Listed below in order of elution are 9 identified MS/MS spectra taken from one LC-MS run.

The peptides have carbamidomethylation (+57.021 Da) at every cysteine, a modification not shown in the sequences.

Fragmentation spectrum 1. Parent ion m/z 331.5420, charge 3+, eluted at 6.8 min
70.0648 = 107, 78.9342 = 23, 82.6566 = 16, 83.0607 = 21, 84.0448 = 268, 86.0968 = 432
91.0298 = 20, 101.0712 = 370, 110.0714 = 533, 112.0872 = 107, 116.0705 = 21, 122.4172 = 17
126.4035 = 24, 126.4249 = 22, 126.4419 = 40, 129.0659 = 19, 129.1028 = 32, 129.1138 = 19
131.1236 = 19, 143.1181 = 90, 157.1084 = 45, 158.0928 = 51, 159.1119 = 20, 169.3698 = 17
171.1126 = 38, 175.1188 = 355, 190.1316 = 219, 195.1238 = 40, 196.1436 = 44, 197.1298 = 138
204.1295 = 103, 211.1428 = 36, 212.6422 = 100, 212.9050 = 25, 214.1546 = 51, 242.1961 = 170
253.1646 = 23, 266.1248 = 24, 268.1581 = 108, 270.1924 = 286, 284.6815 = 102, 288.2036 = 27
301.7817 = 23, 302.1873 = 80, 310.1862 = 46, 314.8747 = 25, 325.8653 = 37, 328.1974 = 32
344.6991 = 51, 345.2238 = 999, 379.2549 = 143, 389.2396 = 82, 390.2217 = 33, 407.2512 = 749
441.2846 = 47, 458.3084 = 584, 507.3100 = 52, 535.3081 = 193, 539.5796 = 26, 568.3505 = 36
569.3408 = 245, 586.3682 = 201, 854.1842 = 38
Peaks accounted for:
ion	m/z
y(1)+ +R	175.1188
y(2)+ +I	288.2036
y(3)+ +G	345.2238
y(4)+ +I	458.3084
y(5)+ +Q	586.3682
b(2)+ +RL	270.1924
b(3)+ +H	407.2512
b(3)++	204.1295
b(4)+ +Q	535.3081
b(4)++	268.1581
y(1)-H2O+	157.1084
y(1)-NH3+	158.0928
y(3)-NH3+	328.1974
y(4)-NH3+	441.2846
y(5)-NH3+	569.3408
b(2)-NH3+	253.1646
b(3)-H2O+	389.2396
b(3)-NH3+	390.2217
b(3)-H2O++	195.1238
b(6)-NH3++	344.6991
a(1)+	129.1138
a(2)+	242.1961
a(3)+	379.2549
p-NH3+++	325.8653
internal IG-CO	143.1181
internal IG	171.1126
internal HQ	266.1248
Q-NH3 immonium	84.0448
L/I immonium	86.0968
Q immonium	101.0712
H immonium	110.0714
R-NH3 immonium	112.0872
Candidates:
  RLHQIGIR | 0.99
Modifications: none
Calculated mass: 991.6039 Da
Protein: Pyruvate decarboxylase (SMACR_03488, A0A8S8ZJ11)
Organism: Sordaria macrospora

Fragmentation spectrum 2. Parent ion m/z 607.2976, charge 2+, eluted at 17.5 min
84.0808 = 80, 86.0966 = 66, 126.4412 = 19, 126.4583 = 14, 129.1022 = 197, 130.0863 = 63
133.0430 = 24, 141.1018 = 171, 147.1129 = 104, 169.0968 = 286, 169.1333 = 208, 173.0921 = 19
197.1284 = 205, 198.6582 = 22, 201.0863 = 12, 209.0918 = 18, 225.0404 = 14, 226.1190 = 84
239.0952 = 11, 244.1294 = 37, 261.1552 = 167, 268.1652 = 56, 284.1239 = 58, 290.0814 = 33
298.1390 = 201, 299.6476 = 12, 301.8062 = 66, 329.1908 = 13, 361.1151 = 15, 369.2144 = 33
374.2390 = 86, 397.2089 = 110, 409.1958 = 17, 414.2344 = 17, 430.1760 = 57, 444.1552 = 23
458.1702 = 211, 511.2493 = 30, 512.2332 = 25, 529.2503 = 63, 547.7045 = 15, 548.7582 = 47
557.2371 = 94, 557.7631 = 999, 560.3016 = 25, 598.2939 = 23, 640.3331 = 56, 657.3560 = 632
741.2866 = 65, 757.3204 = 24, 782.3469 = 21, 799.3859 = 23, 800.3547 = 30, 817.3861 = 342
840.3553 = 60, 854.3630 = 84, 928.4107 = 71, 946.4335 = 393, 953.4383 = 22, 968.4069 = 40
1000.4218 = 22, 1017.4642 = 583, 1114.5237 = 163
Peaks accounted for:
ion	m/z
y(1)+ +K	147.1129
y(2)+ +N	261.1552
y(3)+ +L	374.2390
y(5)+ +GE	560.3016
y(6)+ +P	657.3560
y(7)+ +C	817.3861
y(7)++	409.1958
y(8)+ +E	946.4335
y(9)+ +A	1017.4642
y(10)+ +P	1114.5237
y(10)++	557.7631
b(2)+ +VP	197.1284
b(3)+ +A	268.1652
b(4)+ +E	397.2089
b(5)+ +C	557.2371
b(8)+ +PGE	840.3553
b(9)+ +L	953.4383
y(1)-H2O+	129.1022
y(1)-NH3+	130.0863
y(2)-NH3+	244.1294
y(6)-NH3+	640.3331
y(7)-NH3+	800.3547
y(8)-H2O+	928.4107
y(10)-H2O++	548.7582
a(2)+	169.1333
a(4)+	369.2144
p-H2O++	598.2939
internal PA-CO	141.1018
internal PA	169.0968
internal AE-CO	173.0921
internal AE	201.0863
internal PGE	284.1239
internal EC	290.0814
internal PAE	298.1390
internal AEC	361.1151
internal ECPG	444.1552
internal PAEC	458.1702
internal PGELN	511.2493
K-NH3 immonium	84.0808
L/I immonium	86.0966
C(cam) immonium	133.0430
Candidates:
  VPAECPGELNK | 0.99
Modifications: only the fixed ones
Calculated mass: 1212.5809 Da
Protein: Protein BZZ1 (SMACR_03228, A0A8S8ZU97)
Organism: Sordaria macrospora

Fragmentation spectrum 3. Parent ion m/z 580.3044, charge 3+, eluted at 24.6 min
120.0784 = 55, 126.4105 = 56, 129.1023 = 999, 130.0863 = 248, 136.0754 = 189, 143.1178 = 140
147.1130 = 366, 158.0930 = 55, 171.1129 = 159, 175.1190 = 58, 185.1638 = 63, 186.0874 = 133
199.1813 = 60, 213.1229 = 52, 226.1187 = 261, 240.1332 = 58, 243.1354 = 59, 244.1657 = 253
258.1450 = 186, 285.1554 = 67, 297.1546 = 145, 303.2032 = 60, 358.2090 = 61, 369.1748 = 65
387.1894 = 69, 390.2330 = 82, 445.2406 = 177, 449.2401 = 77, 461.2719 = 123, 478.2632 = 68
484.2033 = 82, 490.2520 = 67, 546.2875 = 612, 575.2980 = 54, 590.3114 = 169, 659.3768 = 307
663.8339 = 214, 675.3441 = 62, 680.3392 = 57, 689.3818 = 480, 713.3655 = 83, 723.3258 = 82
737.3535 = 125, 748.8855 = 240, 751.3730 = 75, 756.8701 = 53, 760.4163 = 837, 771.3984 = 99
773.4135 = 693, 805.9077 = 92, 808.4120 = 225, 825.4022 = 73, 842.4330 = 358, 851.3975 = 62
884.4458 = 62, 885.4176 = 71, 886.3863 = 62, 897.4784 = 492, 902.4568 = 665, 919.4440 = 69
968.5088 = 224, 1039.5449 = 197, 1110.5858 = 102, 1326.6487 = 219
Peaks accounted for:
ion	m/z
y(1)+ +R	175.1190
y(7)+	897.4784
y(7)++	449.2401
y(8)+ +A	968.5088
y(14)++	805.9077
b(8)+	842.4330
b(9)++ +L	478.2632
y(1)-NH3+	158.0930
b(8)-NH3+	825.4022
F immonium	120.0784
Candidates:
  KGTPMQQALDLFFSR | 0.90
Modifications: none
Calculated mass: 1737.8872 Da
Protein: Nicotinamide-nucleotide adenylyltransferase (SMACR_08788, A0A8S8ZFN5)
Organism: Sordaria macrospora
Likely interfering peptide: SGLENLTSNPK/2 at m/z 580.30, with y(1)+ 147.1130, y(2)+ 244.1657, b(3)+ 258.1450, y(3)+ 358.2090, b(4)+ 387.1894, y(4)+ 445.2406, y(5)+ 546.2875, y(6)+ 659.3768, y(7)+ 773.4135, y(8)+ 902.4568

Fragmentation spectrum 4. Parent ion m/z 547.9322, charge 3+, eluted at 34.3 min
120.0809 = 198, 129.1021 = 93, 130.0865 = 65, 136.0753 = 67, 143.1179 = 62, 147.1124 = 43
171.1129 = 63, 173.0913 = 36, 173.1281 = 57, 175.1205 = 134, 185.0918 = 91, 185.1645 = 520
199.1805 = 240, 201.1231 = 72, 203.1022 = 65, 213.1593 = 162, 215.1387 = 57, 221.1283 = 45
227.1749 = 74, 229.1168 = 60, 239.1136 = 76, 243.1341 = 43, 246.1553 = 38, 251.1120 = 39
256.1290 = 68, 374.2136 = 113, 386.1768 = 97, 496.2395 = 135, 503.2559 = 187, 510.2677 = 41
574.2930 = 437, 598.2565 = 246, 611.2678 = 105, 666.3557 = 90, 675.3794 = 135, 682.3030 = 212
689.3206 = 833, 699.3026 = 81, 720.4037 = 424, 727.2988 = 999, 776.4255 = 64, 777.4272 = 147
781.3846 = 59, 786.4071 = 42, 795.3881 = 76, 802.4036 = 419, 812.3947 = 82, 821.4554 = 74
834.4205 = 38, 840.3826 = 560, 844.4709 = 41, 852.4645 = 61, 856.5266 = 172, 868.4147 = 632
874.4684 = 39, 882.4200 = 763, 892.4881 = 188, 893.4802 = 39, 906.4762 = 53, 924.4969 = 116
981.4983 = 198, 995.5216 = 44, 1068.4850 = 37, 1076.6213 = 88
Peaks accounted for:
ion	m/z
y(1)+ +R	175.1205
y(2)+ +A	246.1553
y(3)+ +Q	374.2136
y(4)+ +E	503.2559
y(5)+ +A	574.2930
y(6)+ +D	689.3206
y(7)+ +L	802.4036
b(3)+ +DRN	386.1768
b(5)+ +PD	598.2565
b(6)+ +E	727.2988
b(7)+ +I	840.3826
b(9)+ +LD	1068.4850
a(6)+	699.3026
Candidates:
  DRNPDEILDAEQAR | 0.99
Modifications: none
Calculated mass: 1640.7754 Da
Protein: BNI4 protein (SMACR_00150, A0A8S8ZK35)
Organism: Sordaria macrospora
Likely interfering peptide: LVSLADGYEK/2 at m/z 547.79, with y(1)+ 147.1124, b(2)+ 213.1593, y(4)+ 496.2395, y(5)+ 611.2678, y(6)+ 682.3030, y(7)+ 795.3881, y(8)+ 882.4200

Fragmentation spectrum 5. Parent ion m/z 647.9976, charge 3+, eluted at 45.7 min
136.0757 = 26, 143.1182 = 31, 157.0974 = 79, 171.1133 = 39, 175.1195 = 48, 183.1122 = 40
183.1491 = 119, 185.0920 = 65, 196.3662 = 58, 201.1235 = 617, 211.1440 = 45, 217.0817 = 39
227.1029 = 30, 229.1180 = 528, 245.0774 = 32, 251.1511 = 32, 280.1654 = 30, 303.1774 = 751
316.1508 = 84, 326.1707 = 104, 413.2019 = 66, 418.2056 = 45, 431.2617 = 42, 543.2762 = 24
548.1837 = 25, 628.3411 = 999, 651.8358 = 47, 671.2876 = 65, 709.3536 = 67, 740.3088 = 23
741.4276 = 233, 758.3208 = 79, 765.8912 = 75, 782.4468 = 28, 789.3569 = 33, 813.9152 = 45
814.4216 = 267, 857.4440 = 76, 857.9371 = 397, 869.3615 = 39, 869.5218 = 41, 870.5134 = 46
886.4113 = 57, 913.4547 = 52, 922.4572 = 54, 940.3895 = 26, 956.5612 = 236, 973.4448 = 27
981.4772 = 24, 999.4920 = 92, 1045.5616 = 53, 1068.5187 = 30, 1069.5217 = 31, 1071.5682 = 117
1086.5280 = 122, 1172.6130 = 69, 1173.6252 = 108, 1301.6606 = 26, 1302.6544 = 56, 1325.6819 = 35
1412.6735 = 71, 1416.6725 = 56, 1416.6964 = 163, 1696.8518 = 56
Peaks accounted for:
ion	m/z
y(1)+ +R	175.1195
y(2)+ +Q	303.1774
y(3)+ +D	418.2056
y(5)+ +PL	628.3411
y(6)+ +L	741.4276
y(7)+ +K	869.5218
y(8)+ +S	956.5612
y(9)+ +D	1071.5682
y(10)+ +T	1172.6130
y(11)+ +E	1301.6606
y(12)+ +D	1416.6964
y(14)++ +PI	813.9152
y(15)++ +S	857.4440
b(2)+ +VE	229.1180
b(3)+ +S	316.1508
b(4)+ +P	413.2019
y(15)-NH3+	1696.8518
y(16)-NH3++	913.4547
a(2)+	201.1235
internal SP-CO	157.0974
internal PI-CO	183.1491
internal SP	185.0920
internal PI	211.1440
internal ES	217.0817
internal DE	245.0774
internal PID	326.1707
internal PIDETD	671.2876
Candidates:
  VESPIDETDSKLPLDQR | 0.99
Modifications: none
Calculated mass: 1940.9691 Da
Protein: DUF7905 domain-containing protein (SMACR_00486, A0A8S9A2P6)
Organism: Sordaria macrospora

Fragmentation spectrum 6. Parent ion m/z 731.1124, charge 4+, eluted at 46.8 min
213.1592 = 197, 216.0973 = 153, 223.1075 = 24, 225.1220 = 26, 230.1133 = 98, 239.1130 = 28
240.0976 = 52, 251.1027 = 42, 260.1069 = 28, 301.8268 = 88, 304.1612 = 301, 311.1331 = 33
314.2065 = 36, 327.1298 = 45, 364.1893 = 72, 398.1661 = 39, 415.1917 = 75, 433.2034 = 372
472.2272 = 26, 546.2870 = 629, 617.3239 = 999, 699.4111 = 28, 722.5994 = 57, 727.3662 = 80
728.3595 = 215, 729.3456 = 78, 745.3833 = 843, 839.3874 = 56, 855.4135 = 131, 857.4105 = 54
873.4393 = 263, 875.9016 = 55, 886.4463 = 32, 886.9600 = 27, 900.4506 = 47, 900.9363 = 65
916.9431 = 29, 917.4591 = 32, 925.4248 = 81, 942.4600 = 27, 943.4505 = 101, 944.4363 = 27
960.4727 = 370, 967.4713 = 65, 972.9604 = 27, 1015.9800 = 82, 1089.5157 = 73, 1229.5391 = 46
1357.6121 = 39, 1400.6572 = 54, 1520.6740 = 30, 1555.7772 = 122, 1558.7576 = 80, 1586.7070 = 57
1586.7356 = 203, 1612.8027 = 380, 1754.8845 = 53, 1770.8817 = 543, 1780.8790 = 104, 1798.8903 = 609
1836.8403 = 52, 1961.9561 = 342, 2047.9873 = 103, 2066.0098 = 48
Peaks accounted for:
ion	m/z
y(2)+ +ER	304.1612
y(3)+ +E	433.2034
y(4)+ +I	546.2870
y(5)+ +A	617.3239
y(6)+ +Q	745.3833
y(7)+ +Q	873.4393
y(8)+ +S	960.4727
b(2)+ +LV	213.1592
b(3)+ +T	314.2065
b(14)+	1612.8027
b(15)+ +W	1798.8903
b(16)+ +Y	1961.9561
y(3)-H2O+	415.1917
y(6)-H2O+	727.3662
y(6)-NH3+	728.3595
y(6)-H2O++	364.1893
y(8)-H2O+	942.4600
y(8)-NH3+	943.4505
y(8)-NH3++	472.2272
b(15)-H2O+	1780.8790
b(16)-NH3++	972.9604
internal SQ	216.0973
internal YS-CO	223.1075
internal TQ	230.1133
internal YS	251.1027
Candidates:
  LVTQKEEELAREEGWYSQQAIEER | 0.99
Modifications: none
Calculated mass: 2920.4203 Da
Protein: ethanolamine-phosphate cytidylyltransferase (SMACR_05597, A0A8S8ZIR5)
Organism: Sordaria macrospora

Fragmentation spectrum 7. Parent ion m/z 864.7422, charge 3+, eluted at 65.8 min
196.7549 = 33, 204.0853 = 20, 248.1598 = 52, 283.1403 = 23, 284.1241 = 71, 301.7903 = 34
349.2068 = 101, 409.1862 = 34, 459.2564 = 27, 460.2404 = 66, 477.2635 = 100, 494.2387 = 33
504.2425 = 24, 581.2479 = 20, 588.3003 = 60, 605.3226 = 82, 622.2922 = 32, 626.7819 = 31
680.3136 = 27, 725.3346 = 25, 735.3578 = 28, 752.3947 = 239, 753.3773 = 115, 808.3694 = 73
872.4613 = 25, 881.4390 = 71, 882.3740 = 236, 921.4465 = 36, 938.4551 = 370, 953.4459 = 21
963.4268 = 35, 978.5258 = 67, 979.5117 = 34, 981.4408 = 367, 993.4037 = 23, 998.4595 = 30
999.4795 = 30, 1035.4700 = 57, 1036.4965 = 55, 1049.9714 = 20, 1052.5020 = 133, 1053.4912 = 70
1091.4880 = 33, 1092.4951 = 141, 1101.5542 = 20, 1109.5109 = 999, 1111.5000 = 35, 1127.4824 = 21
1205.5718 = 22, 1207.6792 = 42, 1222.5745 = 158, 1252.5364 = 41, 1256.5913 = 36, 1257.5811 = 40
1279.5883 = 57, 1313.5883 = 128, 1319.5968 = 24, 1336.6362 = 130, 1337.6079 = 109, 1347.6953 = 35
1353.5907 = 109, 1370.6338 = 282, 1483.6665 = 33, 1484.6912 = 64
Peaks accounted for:
ion	m/z
y(2)+ +TK	248.1598
y(3)+ +T	349.2068
y(4)+ +Q	477.2635
y(5)+ +Q	605.3226
y(6)+ +F	752.3947
y(7)+ +E	881.4390
y(8)+ +G	938.4551
y(9)+ +N	1052.5020
y(11)+ +FG	1256.5913
y(12)+ +G	1313.5883
y(13)+ +G	1370.6338
b(7)+	882.3740
b(8)+ +V	981.4408
b(9)+ +Q	1109.5109
b(10)+ +L	1222.5745
b(11)+ +G	1279.5883
b(12)+ +G	1336.6362
y(4)-H2O+	459.2564
y(4)-NH3+	460.2404
y(5)-NH3+	588.3003
y(6)-NH3+	735.3578
y(8)-NH3+	921.4465
y(9)-NH3+	1035.4700
y(13)-NH3+	1353.5907
b(3)-H2O+	284.1241
b(8)-H2O+	963.4268
b(9)-H2O+	1091.4880
b(10)-NH3+	1205.5718
b(12)-NH3+	1319.5968
b(19)-NH3++	1049.9714
a(8)+	953.4459
internal QHEV	494.2387
internal WQHE	581.2479
Candidates:
  DSVWQHEVQLGGFGNGEFQQTTK | 0.99
Modifications: none
Calculated mass: 2591.2041 Da
Protein: GH16 domain-containing protein (SMACR_09536, A0A8S8ZFP8)
Organism: Sordaria macrospora

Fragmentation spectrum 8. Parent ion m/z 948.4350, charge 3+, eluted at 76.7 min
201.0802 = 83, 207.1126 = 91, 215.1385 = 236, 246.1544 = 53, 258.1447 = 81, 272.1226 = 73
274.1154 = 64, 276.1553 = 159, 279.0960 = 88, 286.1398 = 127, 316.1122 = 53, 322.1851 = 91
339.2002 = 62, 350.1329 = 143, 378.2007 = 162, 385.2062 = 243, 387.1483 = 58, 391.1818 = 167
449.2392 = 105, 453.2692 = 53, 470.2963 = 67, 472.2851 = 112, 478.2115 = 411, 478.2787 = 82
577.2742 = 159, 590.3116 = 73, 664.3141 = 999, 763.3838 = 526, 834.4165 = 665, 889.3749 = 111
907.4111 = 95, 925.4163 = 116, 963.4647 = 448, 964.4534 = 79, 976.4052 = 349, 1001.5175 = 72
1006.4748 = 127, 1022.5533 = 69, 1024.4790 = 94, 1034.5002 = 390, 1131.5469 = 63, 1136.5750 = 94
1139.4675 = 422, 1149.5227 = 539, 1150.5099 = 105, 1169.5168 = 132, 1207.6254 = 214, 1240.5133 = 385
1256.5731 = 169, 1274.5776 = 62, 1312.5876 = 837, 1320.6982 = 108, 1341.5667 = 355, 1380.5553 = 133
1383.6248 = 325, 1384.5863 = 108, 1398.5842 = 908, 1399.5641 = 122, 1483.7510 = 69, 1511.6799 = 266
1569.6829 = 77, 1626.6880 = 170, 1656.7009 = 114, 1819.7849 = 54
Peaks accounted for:
ion	m/z
y(2)+ +EK	276.1553
y(3)+ +D	391.1818
y(4)+ +S	478.2115
y(5)+ +V	577.2742
y(6)+ +S	664.3141
y(7)+ +V	763.3838
y(8)+ +A	834.4165
y(9)+ +E	963.4647
y(10)+ +A	1034.5002
y(11)+ +D	1149.5227
y(12)+ +Y	1312.5876
y(13)+ +A	1383.6248
y(14)+ +W	1569.6829
y(16)+ +YS	1819.7849
b(2)+ +TL	215.1385
b(3)+ +Y	378.2007
b(4)+ +A	449.2392
b(9)+	925.4163
b(10)+ +V	1024.4790
b(12)+ +YS	1274.5776
y(2)-H2O+	258.1447
b(9)-H2O+	907.4111
b(10)-H2O+	1006.4748
b(12)-H2O+	1256.5731
internal AEA	272.1226
internal SW	274.1154
internal YD	279.0960
internal DAE	316.1122
internal AYD	350.1329
internal DAEA	387.1483
Candidates:
  TLYASTSNSVYSWAYDAEAVSVSDEK | 0.99
Modifications: none
Calculated mass: 2842.2821 Da
Protein: Pyrroloquinoline quinone-dependent pyranose dehydrogenase beta-propeller domain-containing protein (SMACR_00649, A0A8S8ZSQ1)
Organism: Sordaria macrospora

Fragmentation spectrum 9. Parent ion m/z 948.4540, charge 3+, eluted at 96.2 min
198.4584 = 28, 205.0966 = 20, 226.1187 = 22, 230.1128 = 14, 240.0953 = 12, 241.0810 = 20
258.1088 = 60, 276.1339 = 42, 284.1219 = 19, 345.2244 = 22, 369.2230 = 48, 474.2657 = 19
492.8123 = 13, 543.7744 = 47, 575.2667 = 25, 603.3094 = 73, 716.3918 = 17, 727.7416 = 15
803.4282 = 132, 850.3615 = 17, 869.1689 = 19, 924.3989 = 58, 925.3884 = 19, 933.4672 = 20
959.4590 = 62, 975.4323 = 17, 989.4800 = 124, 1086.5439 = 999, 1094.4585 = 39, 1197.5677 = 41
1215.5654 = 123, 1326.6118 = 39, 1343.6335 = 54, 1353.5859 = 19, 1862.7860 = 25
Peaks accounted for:
ion	m/z
y(3)+ +AVR	345.2244
y(4)+ +E	474.2657
y(5)+ +E	603.3094
y(6)+ +I	716.3918
y(7)+ +S	803.4282
y(9)+ +GE	989.4800
y(10)+ +P	1086.5439
y(10)++	543.7744
y(11)+ +E	1215.5654
y(12)+ +Q	1343.6335
b(4)+	575.2667
b(6)+ +WY	924.3989
y(11)-H2O+	1197.5677
y(12)-NH3+	1326.6118
b(8)-H2O+	1094.4585
internal GF	205.0966
internal PQ	226.1187
internal QE-CO	230.1128
internal QE-H2O	240.0953
internal QE	258.1088
internal FQ	276.1339
internal EPG	284.1219
Candidates:
  WPQYWYSTLAGFQEPGESIEEAVR | 0.90
Modifications: none
Calculated mass: 2842.3239 Da
Protein: NAD(+) diphosphatase (SMACR_06704, A0A8S8ZWD5)
Organism: Sordaria macrospora

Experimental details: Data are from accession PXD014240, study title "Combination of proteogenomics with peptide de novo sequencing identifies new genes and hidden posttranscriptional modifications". Derived from Sordaria macrospora. Protease used: trypsin.